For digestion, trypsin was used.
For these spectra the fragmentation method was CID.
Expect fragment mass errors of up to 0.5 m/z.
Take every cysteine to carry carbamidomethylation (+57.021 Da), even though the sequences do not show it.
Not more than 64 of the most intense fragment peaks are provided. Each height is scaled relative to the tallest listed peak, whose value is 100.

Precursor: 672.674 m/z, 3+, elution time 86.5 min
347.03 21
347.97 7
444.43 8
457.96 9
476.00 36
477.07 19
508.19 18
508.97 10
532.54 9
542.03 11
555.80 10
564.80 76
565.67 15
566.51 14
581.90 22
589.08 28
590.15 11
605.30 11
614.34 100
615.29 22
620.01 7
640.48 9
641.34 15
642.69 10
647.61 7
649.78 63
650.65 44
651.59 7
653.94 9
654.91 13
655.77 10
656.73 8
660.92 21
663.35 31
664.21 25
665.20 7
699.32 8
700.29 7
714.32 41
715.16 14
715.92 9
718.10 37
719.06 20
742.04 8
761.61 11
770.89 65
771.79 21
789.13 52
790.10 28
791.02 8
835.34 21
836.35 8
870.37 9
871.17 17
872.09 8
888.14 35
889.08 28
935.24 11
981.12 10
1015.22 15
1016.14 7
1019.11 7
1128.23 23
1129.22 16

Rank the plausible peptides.
- QLEESEIDAIVAEIEAEK - 0.99

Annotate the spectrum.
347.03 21 y3
347.97 7 unknown
444.43 8 unknown
457.96 9 y4-H2O
476.00 36 y4
477.07 19 unknown
508.19 18 b9++
508.97 10 unknown
532.54 9 unknown
542.03 11 unknown
555.80 10 unknown
564.80 76 b10++
565.67 15 unknown
566.51 14 unknown
581.90 22 unknown
589.08 28 y5
590.15 11 y5 isotope
605.30 11 b11-H2O++
614.34 100 b11++
615.29 22 unknown
620.01 7 unknown
640.48 9 unknown
641.34 15 unknown
642.69 10 unknown
647.61 7 unknown
649.78 63 b12++
650.65 44 unknown
651.59 7 unknown
653.94 9 unknown
654.91 13 unknown
655.77 10 unknown
656.73 8 unknown
660.92 21 unknown
663.35 31 unknown
664.21 25 unknown
665.20 7 unknown
699.32 8 unknown
700.29 7 unknown
714.32 41 b13++
715.16 14 unknown
715.92 9 unknown
718.10 37 y6
719.06 20 y6 isotope
742.04 8 unknown
761.61 11 b14-H2O++
770.89 65 b14++
771.79 21 unknown
789.13 52 y7
790.10 28 y7 isotope
791.02 8 unknown
835.34 21 b15++
836.35 8 unknown
870.37 9 unknown
871.17 17 y8-NH3 or b16++
872.09 8 unknown
888.14 35 y8
889.08 28 unknown
935.24 11 b17++ or y17-H2O++
981.12 10 unknown
1015.22 15 b9
1016.14 7 b9 isotope
1019.11 7 unknown
1128.23 23 b10
1129.22 16 b10 isotope

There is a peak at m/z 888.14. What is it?
For m/z 888.14, the assignment is y8: the last 8 residues (VAEIEAEK), charge 1+.

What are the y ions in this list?
y3, y4, y5, y6, y7 and y8.

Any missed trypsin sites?
Zero missed sites.